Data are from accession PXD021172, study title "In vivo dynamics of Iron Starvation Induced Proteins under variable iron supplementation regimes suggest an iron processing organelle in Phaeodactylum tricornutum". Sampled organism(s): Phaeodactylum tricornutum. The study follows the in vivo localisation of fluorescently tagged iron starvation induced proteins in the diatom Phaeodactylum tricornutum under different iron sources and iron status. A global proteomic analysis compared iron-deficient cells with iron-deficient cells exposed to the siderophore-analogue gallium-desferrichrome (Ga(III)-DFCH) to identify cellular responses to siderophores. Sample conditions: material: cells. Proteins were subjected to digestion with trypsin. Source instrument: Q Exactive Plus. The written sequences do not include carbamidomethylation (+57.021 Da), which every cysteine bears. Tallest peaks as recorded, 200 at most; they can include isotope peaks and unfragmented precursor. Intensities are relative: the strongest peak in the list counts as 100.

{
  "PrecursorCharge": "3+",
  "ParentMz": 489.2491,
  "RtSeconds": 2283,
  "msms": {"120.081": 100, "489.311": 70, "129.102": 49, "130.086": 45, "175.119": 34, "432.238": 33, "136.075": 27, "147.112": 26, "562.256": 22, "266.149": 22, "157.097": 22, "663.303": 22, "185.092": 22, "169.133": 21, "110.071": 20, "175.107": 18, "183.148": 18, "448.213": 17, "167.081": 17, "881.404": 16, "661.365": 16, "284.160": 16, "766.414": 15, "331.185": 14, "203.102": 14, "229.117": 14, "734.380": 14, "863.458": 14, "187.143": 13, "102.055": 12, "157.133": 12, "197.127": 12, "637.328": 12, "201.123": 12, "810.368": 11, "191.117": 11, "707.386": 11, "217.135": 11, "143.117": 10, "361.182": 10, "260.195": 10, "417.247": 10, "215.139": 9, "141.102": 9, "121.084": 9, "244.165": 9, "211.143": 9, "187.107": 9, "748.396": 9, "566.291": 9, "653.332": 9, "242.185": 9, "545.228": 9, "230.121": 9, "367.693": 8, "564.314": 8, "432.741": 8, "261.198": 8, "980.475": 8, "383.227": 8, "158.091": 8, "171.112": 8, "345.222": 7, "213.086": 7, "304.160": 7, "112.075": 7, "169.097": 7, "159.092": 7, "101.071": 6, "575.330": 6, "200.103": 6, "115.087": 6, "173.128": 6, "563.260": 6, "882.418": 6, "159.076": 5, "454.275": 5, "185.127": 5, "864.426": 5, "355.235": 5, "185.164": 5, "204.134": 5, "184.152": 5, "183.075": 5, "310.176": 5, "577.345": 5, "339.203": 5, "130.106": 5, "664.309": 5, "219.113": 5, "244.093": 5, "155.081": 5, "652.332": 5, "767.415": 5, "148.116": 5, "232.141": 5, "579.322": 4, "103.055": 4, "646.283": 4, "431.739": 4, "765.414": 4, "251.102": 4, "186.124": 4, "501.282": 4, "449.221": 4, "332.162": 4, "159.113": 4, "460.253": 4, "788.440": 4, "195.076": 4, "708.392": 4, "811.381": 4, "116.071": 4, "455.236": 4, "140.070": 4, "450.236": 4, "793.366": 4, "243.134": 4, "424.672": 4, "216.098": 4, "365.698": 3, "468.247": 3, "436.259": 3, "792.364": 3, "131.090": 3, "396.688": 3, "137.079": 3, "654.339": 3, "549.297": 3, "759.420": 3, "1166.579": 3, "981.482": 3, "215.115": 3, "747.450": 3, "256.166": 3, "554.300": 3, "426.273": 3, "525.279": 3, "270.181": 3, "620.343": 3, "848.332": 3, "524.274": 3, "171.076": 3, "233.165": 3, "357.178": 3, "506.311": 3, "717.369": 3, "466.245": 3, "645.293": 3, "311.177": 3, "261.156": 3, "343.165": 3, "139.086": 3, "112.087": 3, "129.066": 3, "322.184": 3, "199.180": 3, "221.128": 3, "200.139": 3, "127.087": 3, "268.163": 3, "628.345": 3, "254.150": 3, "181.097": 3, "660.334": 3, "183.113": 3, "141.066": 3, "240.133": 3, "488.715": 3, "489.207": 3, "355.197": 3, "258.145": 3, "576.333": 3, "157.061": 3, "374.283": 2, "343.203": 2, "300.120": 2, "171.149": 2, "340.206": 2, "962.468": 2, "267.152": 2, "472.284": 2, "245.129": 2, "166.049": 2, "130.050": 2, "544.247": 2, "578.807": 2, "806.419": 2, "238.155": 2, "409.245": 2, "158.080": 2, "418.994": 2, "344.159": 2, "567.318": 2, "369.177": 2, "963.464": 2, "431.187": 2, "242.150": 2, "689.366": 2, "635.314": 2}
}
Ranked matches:
- TTPSVVAFTNSGER (high)
Modifications: none | Error: +3.1 ppm | Matched intensity: 29% | Protein match: Heat shock protein 70 (PTTT1_LOCUS3339, A0A8J9X113) | Residues whose order the peaks leave open: S4-V5
Fragment ions: 175.119 y1, 304.160 y2, 361.182 y3, 181.097 y3^2, 448.213 y4, 562.256 y5, 663.303 y6, 810.368 y7, 881.404 y8, 980.475 y9, 1166.579 y11, 203.102 b2, 158.091 y1-17, 344.159 y3-17, 431.187 y4-17, 216.098 y4-17^2, 544.247 y5-18, 545.228 y5-17, 645.293 y6-18, 646.283 y6-17, 792.364 y7-18, 396.688 y7-18^2, 962.468 y9-18, 185.092 b2-18, 369.177 b4-18, 468.247 b5-18, 175.107 a2, 266.149 int(PSV-18), 270.181 int(VVA), 284.160 int(PSV), 383.227 int(PSVV), 417.247 int(VVAF), 102.055 imm. E, 112.087 imm. R-17, 120.081 imm. F, 121.084 imm. F M+1, 267.152 int(PSV-18) M+1, 563.260 y5 M+1, 664.309 y6 M+1, 963.464 y9-18 M+1, 981.482 y9 M+1